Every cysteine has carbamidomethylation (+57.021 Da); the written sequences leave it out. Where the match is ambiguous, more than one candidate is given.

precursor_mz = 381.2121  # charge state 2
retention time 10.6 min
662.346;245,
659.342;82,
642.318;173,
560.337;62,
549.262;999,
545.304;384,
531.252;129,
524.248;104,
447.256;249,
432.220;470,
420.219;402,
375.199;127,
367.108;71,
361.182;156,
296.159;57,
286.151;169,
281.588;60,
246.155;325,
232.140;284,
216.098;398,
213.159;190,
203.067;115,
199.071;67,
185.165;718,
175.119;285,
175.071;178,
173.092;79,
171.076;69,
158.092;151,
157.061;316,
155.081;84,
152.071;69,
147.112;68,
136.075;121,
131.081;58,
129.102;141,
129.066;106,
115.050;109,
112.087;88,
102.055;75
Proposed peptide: VLEGTSR [0.45] / VLSSEAR [0.35] / something unlisted [0.20]
Measured neutral mass: 760.410 Da
Peak annotations for the first candidate: 102.055 [imm(E)], 112.087 [imm(R-NH3)], 158.092 [y1-NH3], 175.119 [y1], 185.165 [a2], 213.159 [b2], 420.219 [y4], 531.252 [y5-H2O], 549.262 [y5], 662.346 [y6]

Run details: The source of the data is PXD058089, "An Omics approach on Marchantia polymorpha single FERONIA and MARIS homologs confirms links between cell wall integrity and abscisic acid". The specimen is from Marchantia polymorpha. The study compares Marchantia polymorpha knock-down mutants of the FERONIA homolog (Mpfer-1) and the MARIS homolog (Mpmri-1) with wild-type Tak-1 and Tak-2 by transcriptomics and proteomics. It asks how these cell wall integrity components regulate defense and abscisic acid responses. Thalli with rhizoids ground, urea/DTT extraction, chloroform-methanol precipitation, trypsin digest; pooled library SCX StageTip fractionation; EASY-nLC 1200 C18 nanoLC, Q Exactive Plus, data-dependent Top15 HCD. Sample details: run type: fraction series; material: thallus with rhizoids; pooled conditions: Tak-1, Tak-2, Mpfer-1, Mpmri-1; extract: strong cation exchange fractionation; fraction: SCX fraction 6. Proteolysis: trypsin. The instrument in this experiment was Q Exactive Plus; ions were fragmented by HCD.